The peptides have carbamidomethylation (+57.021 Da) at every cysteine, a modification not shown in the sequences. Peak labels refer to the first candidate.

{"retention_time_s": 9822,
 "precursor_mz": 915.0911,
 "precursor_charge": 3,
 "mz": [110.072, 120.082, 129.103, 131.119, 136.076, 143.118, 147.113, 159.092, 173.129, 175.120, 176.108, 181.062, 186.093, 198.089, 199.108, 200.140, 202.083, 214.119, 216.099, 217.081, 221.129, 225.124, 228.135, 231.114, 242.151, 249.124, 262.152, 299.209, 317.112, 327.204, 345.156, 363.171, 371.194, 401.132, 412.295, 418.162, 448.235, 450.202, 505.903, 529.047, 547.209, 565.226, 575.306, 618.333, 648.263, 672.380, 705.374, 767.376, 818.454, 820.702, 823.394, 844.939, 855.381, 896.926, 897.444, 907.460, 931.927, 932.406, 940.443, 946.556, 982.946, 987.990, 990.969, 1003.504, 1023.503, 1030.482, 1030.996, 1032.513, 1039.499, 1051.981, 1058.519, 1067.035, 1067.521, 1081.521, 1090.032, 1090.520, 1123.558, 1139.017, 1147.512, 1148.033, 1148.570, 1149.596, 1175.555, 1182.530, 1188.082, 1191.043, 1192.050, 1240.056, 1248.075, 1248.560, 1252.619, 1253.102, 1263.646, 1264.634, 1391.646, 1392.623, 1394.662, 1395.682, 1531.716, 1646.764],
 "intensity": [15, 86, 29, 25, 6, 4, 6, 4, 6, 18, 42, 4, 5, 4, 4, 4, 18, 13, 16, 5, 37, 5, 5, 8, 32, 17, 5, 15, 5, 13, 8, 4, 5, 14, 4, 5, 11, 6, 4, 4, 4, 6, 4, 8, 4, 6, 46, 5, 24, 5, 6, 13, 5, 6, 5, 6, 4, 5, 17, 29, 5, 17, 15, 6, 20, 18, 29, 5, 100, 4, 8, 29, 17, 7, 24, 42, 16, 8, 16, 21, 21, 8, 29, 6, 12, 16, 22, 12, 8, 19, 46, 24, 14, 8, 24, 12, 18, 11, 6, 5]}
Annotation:
175.120: y1 +R
262.152: y2 +S
448.235: y3 +W
618.333: y5 +GL
705.374: y6 +S
818.454: y7 +L
946.556: y8 +K
1263.646: y11 +DSD
1394.662: y12 +M
1531.716: y13 +H
823.394: y14^2 +N
896.926: y15^2 +F
940.443: y16^2 +S
990.969: y17^2 +T
1039.499: y18^2 +P
1090.032: y19^2 +T
1147.512: y20^2 +D
1191.043: y21^2 +S
1248.075: y22^2 +N
249.124: b2 +FT
363.171: b3 +N
450.202: b4 +S
565.226: b5 +D
931.927: y16-NH3^2
1030.482: y18-H2O^2
1030.996: y18-NH3^2
1081.521: y19-NH3^2
1139.017: y20-NH3^2
1182.530: y21-NH3^2
231.114: b2-H2O
345.156: b3-H2O
547.209: b5-H2O
648.263: b6-H2O
221.129: a2
198.089: internal TN-H2O
199.108: internal TP
202.083: internal NS
216.099: internal TN
217.081: internal DT
317.112: internal NSD
418.162: internal TNSD
110.072: H immonium
120.082: F immonium
159.092: W immonium
Top candidate: FTNSDTPTSFNHMDSDKLSGLWSR
Confidence: 99%
Mods: none; Formula: C118H175N33O41S; Calculated monoisotopic mass: 2742.2344 Da; Mass error: +6.2 ppm; Species: Homo sapiens; Order not fixed by the main ion series: F1-T2, D14-D16, G20-L21

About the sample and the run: The origin of the sample is Homo sapiens. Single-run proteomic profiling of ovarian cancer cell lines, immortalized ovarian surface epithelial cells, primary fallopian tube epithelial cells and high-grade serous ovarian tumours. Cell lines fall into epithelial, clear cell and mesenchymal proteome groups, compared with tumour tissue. Experimental condition: material: cell line; strain: OVCA433. Protease for the digest: trypsin. Precursors were fragmented using HCD.